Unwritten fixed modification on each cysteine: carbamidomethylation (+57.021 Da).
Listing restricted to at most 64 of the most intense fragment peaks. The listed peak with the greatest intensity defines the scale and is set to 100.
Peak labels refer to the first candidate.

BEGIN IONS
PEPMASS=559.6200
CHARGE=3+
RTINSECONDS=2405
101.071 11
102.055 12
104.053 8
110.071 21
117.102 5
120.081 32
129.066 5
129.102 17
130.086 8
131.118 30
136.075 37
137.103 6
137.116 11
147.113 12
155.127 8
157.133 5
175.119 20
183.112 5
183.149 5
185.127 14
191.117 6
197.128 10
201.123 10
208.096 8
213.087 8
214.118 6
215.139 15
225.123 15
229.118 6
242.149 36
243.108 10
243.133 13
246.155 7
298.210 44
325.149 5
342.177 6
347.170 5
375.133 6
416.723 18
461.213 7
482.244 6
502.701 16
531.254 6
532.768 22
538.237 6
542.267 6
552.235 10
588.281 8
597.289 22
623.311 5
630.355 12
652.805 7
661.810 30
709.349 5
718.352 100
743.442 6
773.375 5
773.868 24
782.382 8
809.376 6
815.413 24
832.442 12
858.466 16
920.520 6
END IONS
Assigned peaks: {"175.119": "y1+ +R", "832.442": "y7+", "416.723": "y7++", "482.244": "y8++ +M", "532.768": "y9++ +T", "597.289": "y10++ +E", "661.810": "y11++ +E", "718.352": "y12++ +L", "782.382": "y13++ +Q", "242.149": "b2+ +LQ", "815.413": "y7-NH3+", "588.281": "y10-H2O++", "652.805": "y11-H2O++", "709.349": "y12-H2O++", "773.375": "y13-H2O++", "773.868": "y13-NH3++", "225.123": "b2-NH3+", "215.139": "int. LE-CO", "243.133": "int. LE", "101.071": "imm. Q", "102.055": "imm. E", "104.053": "imm. M", "136.075": "imm. Y"}
Matches: {"LQLEETMPSPYGRR": "99%"}
Modifications: none
Molecular formula: C72H117N21O23S
Calculated monoisotopic mass: 1675.8352 Da
Protein match: DNA topoisomerase 2-beta (TOP2B, Q02880)
Location: 1228-1241
Precursor neutral mass: 1675.838 Da
Order not shown by the fragments: P8-R13

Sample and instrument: Source species: Homo sapiens. Sample details: strain: HEK293; material: cells; extract: total proteome; method: SILAC labelling; fraction: 08. Proteolytic enzyme: trypsin. Peptides were fragmented with HCD.